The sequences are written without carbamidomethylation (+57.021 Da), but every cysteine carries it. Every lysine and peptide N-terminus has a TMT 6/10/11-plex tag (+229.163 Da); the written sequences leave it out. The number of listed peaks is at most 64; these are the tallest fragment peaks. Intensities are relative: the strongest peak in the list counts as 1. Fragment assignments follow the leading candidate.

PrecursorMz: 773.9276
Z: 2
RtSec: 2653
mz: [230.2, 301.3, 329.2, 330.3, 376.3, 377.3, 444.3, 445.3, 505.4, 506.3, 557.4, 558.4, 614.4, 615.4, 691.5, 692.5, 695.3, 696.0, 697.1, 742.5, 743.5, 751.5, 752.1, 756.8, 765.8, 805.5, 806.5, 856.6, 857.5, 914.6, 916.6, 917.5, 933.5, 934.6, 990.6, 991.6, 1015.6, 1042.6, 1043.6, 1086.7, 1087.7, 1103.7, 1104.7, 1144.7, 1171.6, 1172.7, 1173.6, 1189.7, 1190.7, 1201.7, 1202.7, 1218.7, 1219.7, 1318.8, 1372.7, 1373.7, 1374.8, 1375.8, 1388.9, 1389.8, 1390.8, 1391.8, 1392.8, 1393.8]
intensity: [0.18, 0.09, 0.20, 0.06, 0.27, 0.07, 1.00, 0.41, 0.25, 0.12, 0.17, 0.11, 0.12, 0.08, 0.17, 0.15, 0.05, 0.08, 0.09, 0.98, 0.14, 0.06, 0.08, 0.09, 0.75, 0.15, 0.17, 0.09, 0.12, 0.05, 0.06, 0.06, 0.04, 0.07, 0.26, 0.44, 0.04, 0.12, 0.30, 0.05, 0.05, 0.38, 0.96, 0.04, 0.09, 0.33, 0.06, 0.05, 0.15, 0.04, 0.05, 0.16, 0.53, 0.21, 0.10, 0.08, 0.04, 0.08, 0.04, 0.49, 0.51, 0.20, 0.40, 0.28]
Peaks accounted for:
376.3 y1
505.4 y2
691.5 y4
805.5 y5
933.5 y6
990.6 y7
1103.7 y8
1218.7 y9
329.2 b1
444.3 b2
557.4 b3
614.4 b4
742.5 b5
856.6 b6
1042.6 b8
1171.6 b9
916.6 y6-NH3
1086.7 y8-NH3
1201.7 y9-NH3
301.3 a1
765.8 prec-NH3²⁺
377.3 y1 M+1
445.3 b2 M+1
743.5 b5 M+1
Peptide call: VDLGQNGEEK
Match probability: 99%
Runners-up: -
Modifications: only the fixed ones
Elemental formula: C60[13C]8H113N15[15N]2O23
Monoisotopic mass: 1545.8404 Da
Share of listed intensity explained: 46%
Bonds covered: 8 of 9
Taxon: Homo sapiens
Measured neutral mass: 1545.841 Da

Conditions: In terms of species, the sample is from Homo sapiens. The sample: run type: fraction series; strain: Jurkat; material: cells; health: T-cell acute lymphoblastic leukemia cell line; time: 4 hours; tmt channels: vehicle (DMSO) x3, ALV1 1 µM, ALV2 1 µM; fraction: 24. The proteins underwent trypsin digestion. Acquired on Orbitrap Fusion Lumos with CID. Fragment masses are of low resolution, good to about 0.5 m/z.